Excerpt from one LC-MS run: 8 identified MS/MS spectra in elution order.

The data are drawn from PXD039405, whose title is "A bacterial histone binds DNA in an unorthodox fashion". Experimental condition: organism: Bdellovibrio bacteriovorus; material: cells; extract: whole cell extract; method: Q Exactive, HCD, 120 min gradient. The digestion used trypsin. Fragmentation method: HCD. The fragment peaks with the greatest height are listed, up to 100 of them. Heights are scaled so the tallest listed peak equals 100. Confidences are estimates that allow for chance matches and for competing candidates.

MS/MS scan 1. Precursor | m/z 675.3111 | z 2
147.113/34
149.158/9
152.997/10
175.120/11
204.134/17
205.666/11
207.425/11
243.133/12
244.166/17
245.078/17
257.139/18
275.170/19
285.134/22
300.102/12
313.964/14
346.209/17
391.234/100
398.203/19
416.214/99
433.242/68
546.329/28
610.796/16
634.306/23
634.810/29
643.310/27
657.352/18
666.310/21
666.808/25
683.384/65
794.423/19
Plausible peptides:
* EDFM(ox)QHISAGAK [confident]
Modifications: oxidation on M4; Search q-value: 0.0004; Protein match: Glyceraldehyde-3-phosphate dehydrogenase (B9G79_13380, A0A1Z3NAJ6); Organism: Bdellovibrio bacteriovorus; Measured neutral mass: 1348.608 Da; Stretches of unproven order: F3-Q5, G10-A11
Peak labels: 147.113 y1, 245.078 b2, 275.170 y3, 346.209 y4, 416.214 y5-NH3, 433.242 y5, 546.329 y6, 610.796 y11++, 643.310 p-CH4SO++, 666.310 p-H2O++, 666.808 p-NH3++, 683.384 y7, 794.423 y8-NH3

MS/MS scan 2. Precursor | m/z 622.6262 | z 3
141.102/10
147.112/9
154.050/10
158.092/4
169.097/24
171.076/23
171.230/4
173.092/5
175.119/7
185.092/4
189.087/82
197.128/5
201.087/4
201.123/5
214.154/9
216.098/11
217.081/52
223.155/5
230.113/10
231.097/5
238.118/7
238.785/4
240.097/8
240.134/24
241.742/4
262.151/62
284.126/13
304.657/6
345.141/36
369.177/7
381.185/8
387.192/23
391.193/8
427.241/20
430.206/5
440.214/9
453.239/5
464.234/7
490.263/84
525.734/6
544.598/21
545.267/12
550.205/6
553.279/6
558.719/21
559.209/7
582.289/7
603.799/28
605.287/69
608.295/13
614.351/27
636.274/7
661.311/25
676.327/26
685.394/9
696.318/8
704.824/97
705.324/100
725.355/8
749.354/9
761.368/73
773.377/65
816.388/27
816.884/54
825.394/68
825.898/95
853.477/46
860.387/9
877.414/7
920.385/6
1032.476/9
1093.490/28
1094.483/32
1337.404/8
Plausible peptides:
* SEQLSDRYNPADVESR [confident]
Modifications: none; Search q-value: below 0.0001; Protein match: Valine--tRNA ligase (valS, Q6MQK8); Organism: Bdellovibrio bacteriovorus; Measured neutral mass: 1864.857 Da; Stretches of unproven order: S1-E2, Y8-N9
Peak labels: 141.102 int PA-CO, 158.092 y1-NH3, 169.097 int PA, 175.119 y1, 189.087 a2, 201.123 int LS, 217.081 b2, 262.151 y2, 284.126 int PAD, 345.141 b3, 387.192 y7++, 391.193 y3, 440.214 b4-H2O, 490.263 y4, 603.799 y10++, 605.287 y5, 661.311 y11++, 676.327 y6, 696.318 y12-NH3++, 704.824 y12++, 705.324 y12++ M+1, 761.368 y13++, 773.377 y7, 816.388 b7, 816.884 y14-NH3++, 825.394 y14++, 825.898 y14++ M+1, 1032.476 y9-H2O, 1093.490 b9

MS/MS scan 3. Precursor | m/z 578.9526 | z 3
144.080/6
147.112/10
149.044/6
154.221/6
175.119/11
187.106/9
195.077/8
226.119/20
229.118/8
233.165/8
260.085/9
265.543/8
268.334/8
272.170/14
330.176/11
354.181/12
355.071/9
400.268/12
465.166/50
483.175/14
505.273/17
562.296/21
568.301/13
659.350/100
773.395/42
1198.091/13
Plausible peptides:
* GSVGAIDAYQNPGSATAR [fairly confident]
Modifications: none; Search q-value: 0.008; Protein match: PilQ (pilQ, D3K484); Organism: Bdellovibrio bacteriovorus; Measured neutral mass: 1733.836 Da; Stretches of unproven order: G1-Q10, S14-A17
Peak labels: 175.119 y1, 226.119 b3-H2O, 229.118 int ID, 330.176 y7++, 354.181 b5-H2O, 505.273 y5, 562.296 y6, 659.350 y7, 773.395 y8

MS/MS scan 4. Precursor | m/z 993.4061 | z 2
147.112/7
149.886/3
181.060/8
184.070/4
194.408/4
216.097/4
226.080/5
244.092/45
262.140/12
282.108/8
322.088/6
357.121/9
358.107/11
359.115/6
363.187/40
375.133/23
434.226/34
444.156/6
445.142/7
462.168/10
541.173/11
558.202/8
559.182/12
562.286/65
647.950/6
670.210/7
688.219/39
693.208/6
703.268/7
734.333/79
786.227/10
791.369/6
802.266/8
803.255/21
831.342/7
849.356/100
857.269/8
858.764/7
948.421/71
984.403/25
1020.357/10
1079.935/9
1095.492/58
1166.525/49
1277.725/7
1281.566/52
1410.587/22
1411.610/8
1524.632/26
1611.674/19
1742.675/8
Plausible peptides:
* QDMSNEDAFVDGDGAATDK [confident]
Modifications: none; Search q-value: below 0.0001; Protein match: Porin (B9G79_16185, A0A1Z3NC22); Organism: Bdellovibrio bacteriovorus; Measured neutral mass: 1984.798 Da; Stretches of unproven order: Q1-D2, G12-D13, G14-A15
Peak labels: 147.112 y1, 216.097 a2, 226.080 b2-H2O, 244.092 b2, 262.140 y2, 357.121 b3-H2O, 358.107 b3-NH3, 363.187 y3, 375.133 b3, 434.226 y4, 444.156 b4-H2O, 445.142 b4-NH3, 462.168 b4, 558.202 b5-H2O, 559.182 b5-NH3, 562.286 y6, 688.219 b6-NH3, 734.333 y8, 802.266 b7-H2O, 803.255 b7-NH3, 831.342 y9-H2O, 849.356 y9, 948.421 y10, 984.403 p-H2O++, 1020.357 b9-H2O, 1095.492 y11, 1166.525 y12, 1281.566 y13, 1410.587 y14, 1524.632 y15, 1611.674 y16

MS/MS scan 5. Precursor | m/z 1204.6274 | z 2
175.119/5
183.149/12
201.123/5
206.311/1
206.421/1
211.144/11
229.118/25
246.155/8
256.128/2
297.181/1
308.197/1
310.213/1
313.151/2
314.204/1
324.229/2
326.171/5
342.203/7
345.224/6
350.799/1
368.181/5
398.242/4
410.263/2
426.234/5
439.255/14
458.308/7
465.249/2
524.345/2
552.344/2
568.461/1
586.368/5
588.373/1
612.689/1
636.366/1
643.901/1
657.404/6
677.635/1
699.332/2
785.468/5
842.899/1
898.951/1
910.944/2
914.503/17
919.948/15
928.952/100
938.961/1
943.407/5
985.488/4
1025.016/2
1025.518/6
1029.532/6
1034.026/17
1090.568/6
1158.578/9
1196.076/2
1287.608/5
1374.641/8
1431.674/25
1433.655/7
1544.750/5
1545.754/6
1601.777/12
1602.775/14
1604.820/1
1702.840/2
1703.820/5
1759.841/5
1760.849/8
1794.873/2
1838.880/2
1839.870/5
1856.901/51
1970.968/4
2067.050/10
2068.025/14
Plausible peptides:
* VEIPLPGTGLGSEEDEQAQLVAR [fairly confident]
Modifications: none; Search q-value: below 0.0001; Protein match: Protein containing CheY-like receiver (Bd2469, Q6MKD1); Organism: Bdellovibrio bacteriovorus; Measured neutral mass: 2407.240 Da; Stretches of unproven order: V1-E2
Peak labels: 175.119 y1, 183.149 int IP-CO, 201.123 a2, 211.144 int IP, 229.118 b2, 246.155 y2, 256.128 int PGT, 308.197 int PLP, 313.151 int PGTG, 314.204 a3, 324.229 int IPL, 342.203 b3, 345.224 y3, 426.234 int PGTGL, 439.255 b4, 458.308 y4, 524.345 a5, 552.344 b5, 586.368 y5, 657.404 y6, 785.468 y7, 842.899 y16-H2O++, 914.503 y8, 919.948 y18-H2O++, 928.952 y18++, 985.488 y19++, 1025.016 y20-H2O++, 1025.518 y20-NH3++, 1029.532 y9, 1034.026 y20++, 1090.568 y21++, 1158.578 y10, 1287.608 y11, 1374.641 y12, 1431.674 y13, 1544.750 y14, 1545.754 y14 M+1, 1601.777 y15, 1602.775 y15 M+1, 1702.840 y16, 1759.841 y17, 1760.849 y17 M+1, 1838.880 y18-H2O, 1839.870 y18-NH3, 1856.901 y18, 2067.050 y20

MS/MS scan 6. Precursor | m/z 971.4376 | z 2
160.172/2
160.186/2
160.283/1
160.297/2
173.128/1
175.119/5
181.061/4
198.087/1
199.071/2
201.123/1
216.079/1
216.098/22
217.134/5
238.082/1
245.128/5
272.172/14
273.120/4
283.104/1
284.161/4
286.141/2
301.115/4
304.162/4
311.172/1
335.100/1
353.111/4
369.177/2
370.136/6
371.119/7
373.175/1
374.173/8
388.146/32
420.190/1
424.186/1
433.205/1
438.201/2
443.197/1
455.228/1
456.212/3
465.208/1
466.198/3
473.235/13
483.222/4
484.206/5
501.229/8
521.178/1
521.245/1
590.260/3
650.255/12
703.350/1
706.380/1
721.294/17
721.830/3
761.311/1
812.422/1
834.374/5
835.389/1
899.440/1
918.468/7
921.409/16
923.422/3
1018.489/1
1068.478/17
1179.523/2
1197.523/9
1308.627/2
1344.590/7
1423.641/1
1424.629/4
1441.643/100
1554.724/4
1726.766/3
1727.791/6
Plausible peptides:
* SQGDIPFEFSIAGC(cam)EER [confident]
Modifications: carbamidomethylation on C14; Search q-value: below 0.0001; Protein match: Protein glutaminase domain-containing protein (Bd2842, Q6MJD7); Organism: Bdellovibrio bacteriovorus; Measured neutral mass: 1940.861 Da; Stretches of unproven order: S1-Q2, G13-C14
Peak labels: 173.128 int SI-CO, 175.119 y1, 198.087 b2-H2O, 199.071 b2-NH3, 201.123 int SI, 216.098 b2, 217.134 int PF-CO, 245.128 int PF, 273.120 b3, 286.141 int GDI, 301.115 int QGD, 304.162 y2, 370.136 b4-H2O, 371.119 b4-NH3, 374.173 int PFE, 388.146 b4, 424.186 int FEF, 433.205 y3, 473.235 a5, 483.222 b5-H2O, 484.206 b5-NH3, 501.229 b5, 590.260 y10-H2O++, 650.255 y5, 721.294 y6, 834.374 y7, 921.409 y8, 1068.478 y9, 1197.523 y10, 1344.590 y11, 1423.641 y12-H2O, 1424.629 y12-NH3, 1441.643 y12, 1554.724 y13, 1726.766 y15

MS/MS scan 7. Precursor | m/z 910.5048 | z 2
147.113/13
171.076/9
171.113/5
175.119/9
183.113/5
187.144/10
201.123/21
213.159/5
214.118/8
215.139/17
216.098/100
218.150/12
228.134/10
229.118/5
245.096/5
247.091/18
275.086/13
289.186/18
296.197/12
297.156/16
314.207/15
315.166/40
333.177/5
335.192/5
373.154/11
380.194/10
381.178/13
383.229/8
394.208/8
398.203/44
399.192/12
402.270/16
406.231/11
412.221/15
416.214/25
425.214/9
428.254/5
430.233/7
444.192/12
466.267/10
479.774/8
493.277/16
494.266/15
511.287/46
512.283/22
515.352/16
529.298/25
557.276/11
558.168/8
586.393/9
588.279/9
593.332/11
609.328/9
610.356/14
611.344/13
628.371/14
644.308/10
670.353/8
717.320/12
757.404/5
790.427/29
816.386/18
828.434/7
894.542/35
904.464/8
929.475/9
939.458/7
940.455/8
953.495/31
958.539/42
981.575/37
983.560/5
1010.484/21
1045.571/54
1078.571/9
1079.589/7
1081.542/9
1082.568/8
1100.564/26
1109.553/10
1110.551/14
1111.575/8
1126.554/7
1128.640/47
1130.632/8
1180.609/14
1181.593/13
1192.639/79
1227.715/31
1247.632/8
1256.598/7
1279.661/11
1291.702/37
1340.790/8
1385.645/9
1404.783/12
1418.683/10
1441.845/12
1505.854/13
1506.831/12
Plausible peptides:
* TNVTLVFSPM(ox)QALLAAK [confident]
Modifications: oxidation on M10; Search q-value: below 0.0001; Protein match: Probable transaldolase (tal, Q6MRM6); Organism: Bdellovibrio bacteriovorus; Measured neutral mass: 1818.995 Da; Stretches of unproven order: T1-N2, P9-Q11
Peak labels: 147.113 y1, 187.144 int TL-CO, 201.123 y2-NH3, 213.159 int LV, 214.118 int NV, 215.139 int TL, 216.098 b2, 218.150 y2, 245.096 int PM(ox), 289.186 y3, 296.197 int VTL-H2O, 297.156 b3-H2O, 314.207 int VTL, 315.166 b3, 373.154 int PM(ox)Q, 398.203 b4-H2O, 399.192 b4-NH3, 402.270 y4, 416.214 b4, 444.192 int PM(ox)QA, 479.774 y9++, 511.287 b5-H2O, 515.352 y5, 529.298 b5, 557.276 int PM(ox)QAL, 586.393 y6, 610.356 b6-H2O, 611.344 b6-NH3, 628.371 b6, 894.542 y9-CH4SO, 958.539 y9, 981.575 y10-CH4SO, 1045.571 y10, 1128.640 y11-CH4SO, 1192.639 y11, 1227.715 y12-CH4SO, 1291.702 y12, 1340.790 y13-CH4SO, 1404.783 y13, 1441.845 y14-CH4SO, 1505.854 y14

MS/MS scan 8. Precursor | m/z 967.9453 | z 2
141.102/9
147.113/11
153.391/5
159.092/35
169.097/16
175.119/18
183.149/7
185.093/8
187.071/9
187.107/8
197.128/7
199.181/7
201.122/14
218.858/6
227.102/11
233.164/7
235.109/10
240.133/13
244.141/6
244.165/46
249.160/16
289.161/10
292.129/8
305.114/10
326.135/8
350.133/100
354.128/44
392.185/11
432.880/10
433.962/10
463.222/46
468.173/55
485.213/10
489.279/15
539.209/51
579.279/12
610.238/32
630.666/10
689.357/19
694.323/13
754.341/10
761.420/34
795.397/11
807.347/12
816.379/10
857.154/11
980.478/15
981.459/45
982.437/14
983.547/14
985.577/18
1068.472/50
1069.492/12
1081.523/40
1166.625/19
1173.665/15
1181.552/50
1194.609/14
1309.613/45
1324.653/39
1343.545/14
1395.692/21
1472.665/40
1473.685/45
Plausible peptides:
* DAYLYGALSGVMDDGYPK [confident]
Modifications: none; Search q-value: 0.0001; Protein match: Metallopeptidase (Bd3547, Q6MHJ4); Organism: Bdellovibrio bacteriovorus; Measured neutral mass: 1933.876 Da; Stretches of unproven order: D1-A2, G6-A7, S9-D13, D14-Y16
Peak labels: 147.113 y1, 187.071 b2, 244.165 y2, 292.129 int YGA, 350.133 b3, 463.222 b4, 579.279 y5, 754.341 b7, 807.347 y7-H2O, 1068.472 y10, 1181.552 y11, 1309.613 y13, 1472.665 y14